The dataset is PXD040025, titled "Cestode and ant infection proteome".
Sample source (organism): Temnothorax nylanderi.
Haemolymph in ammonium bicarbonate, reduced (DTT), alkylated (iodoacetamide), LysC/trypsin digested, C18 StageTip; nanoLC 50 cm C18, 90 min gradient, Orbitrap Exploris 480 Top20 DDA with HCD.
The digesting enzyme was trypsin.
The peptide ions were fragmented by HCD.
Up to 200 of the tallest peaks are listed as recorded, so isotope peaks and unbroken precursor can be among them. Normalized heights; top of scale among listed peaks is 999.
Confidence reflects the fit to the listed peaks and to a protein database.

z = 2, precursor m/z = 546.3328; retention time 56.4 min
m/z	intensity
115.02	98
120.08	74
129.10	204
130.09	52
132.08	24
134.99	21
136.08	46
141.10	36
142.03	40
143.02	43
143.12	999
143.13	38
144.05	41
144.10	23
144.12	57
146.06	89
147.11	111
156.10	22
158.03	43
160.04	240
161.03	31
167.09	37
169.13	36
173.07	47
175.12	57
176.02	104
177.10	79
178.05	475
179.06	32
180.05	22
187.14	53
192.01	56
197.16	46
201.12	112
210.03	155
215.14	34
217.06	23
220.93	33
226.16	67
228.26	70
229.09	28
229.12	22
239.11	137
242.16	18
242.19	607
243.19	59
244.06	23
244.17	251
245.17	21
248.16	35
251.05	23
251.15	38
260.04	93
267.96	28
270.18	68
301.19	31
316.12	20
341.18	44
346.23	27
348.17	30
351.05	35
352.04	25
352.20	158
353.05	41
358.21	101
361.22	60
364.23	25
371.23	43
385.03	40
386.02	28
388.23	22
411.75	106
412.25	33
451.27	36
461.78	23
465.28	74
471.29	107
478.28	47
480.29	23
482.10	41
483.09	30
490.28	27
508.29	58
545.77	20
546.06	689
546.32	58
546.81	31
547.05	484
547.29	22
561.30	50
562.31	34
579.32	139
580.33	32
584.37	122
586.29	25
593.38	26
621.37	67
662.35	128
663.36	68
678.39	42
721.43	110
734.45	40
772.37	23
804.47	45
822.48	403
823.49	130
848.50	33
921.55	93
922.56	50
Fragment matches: y1+ +K (147.11) | y2+ +P (244.17) | y3+ +N (358.21) | y4+ +L (471.29) | y5+ +L (584.37) | y6+ +H (721.43) | y6++ (361.22) | y7+ +T (822.48) | y7++ (411.75) | y8+ +V (921.55) | b2+ +[Carbamidomethyl]-LV (270.18) | b3+ +T (371.23) | b4+ +H (508.29) | b5+ +L (621.37) | b6+ +L (734.45) | b7+ +N (848.50) | y1-H2O+ (129.10) | y1-NH3+ (130.09) | y2-H2O+ (226.16) | y3-NH3+ (341.18) | y7-H2O+ (804.47) | b4-H2O+ (490.28) | a1+ (143.12) | a2+ (242.19) | a4+ (480.29) | a5+ (593.38) | internal VT (201.12) | internal TH (239.11) | internal HL (251.15) | internal THL (352.20) | internal HLL (364.23) | internal VTHL (451.27) | internal THLL (465.28) | internal HLLN (478.28) | a2+ isotope (243.19) | y2+ isotope (245.17) | y7++ isotope (412.25) | y7+ isotope (823.49) | y8+ isotope (922.56)
Putative peptide: [Carbamidomethyl]-LVTHLLNPK
Confidence: 0.85
Calculated mass: 1090.6499 Da; Precursor error: +1.1 ppm; Bonds covered: 8 of 8; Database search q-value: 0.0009; Neutral mass: 1090.651 Da; Residues whose order the peaks leave open: none